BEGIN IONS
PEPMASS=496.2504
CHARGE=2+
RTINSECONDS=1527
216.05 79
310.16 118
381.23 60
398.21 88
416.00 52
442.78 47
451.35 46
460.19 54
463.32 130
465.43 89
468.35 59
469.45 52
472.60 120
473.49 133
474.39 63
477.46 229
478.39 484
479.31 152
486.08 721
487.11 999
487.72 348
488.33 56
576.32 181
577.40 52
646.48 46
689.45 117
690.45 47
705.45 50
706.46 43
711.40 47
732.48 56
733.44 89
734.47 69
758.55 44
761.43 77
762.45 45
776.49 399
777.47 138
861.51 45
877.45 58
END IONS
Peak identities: y4 463.32 | y5 576.32 | y6 689.45 | y7 776.49 | y8 877.45 | b2 216.05 | b4-H2O 398.21 | precursor-H2O++ 487.11 | y5 M+1 577.40 | y6 M+1 690.45 | y7 M+1 777.47
Matches:
1. NTSLIDNSK: very likely
Elemental formula: C40H70N12O17
Backbone bonds with an ion: 5 of 8
Protein: Lipoprotein (TS59_0548, A0AAE2JSU1)
Measured neutral mass: 990.486 Da

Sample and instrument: Species in the dataset: Mycoplasmoides genitalium G37 and Mycoplasma mycoides subsp. capri str. GM12. The study tests whether the surface protein hexosylation system, which uses hexoses cleaved from exogenous oligosaccharides, is conserved in minimal-genome mycoplasmas, including the synthetic minimal bacterium JCVI-Syn3A. Membrane-enriched proteins were digested and analysed by LC-MS/MS to find hexosylated peptides and sites. The sample: strain: JCVI-Syn3A; material: membrane-enriched cell fraction; genotype: synthetic minimal genome; medium: SP4 medium with 3 mg/mL maltose; time: stationary phase; extract: trypsin/Lys-C digest, C18 cleanup. Proteins were subjected to digestion with trypsin. The data come from LTQ Orbitrap Velos Pro. MS2 resolution: low (0.5 m/z tolerance).